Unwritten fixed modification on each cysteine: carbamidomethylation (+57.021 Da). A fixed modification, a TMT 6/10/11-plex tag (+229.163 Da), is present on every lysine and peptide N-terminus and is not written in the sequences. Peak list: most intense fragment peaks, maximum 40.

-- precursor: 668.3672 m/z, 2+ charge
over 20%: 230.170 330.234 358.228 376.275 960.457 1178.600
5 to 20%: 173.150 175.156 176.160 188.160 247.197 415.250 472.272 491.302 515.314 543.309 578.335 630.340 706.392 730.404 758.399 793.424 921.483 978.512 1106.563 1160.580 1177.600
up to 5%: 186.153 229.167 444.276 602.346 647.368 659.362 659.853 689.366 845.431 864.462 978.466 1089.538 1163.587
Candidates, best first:
1. QGGASQSDK (prob. 0.99)
Modifications: only the fixed ones; Elemental formula: C49[13C]8H96N14[15N]2O20; Theoretical neutral mass: 1334.7196 Da; Precursor error: +0.2 ppm; Explained intensity: 77%; Bonds covered: 8 of 8; Source protein: Solute carrier family 2, facilitated glucose transporter member 1 (SLC2A1, P11166); Stretches of unproven order: none
Fragment annotation: 376.275: y1 +K, 491.302: y2 +D, 578.335: y3 +S, 706.392: y4 +Q, 793.424: y5 +S, 864.462: y6 +A, 921.483: y7 +G, 978.512: y8 +G, 358.228: b1 +Q, 415.250: b2 +G, 472.272: b3 +G, 543.309: b4 +A, 630.340: b5 +S, 758.399: b6 +Q, 845.431: b7 +S, 960.457: b8 +D, 689.366: y4-NH3, 330.234: a1, 444.276: a3, 515.314: a4, 602.346: a5, 730.404: a6, 659.362: parent-H2O++, 659.853: parent-NH3++, 230.170: intact tag

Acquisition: Organism of origin: Homo sapiens. Cleavage enzyme: trypsin. Spectra were acquired by HCD fragmentation; the instrument was Q Exactive HF.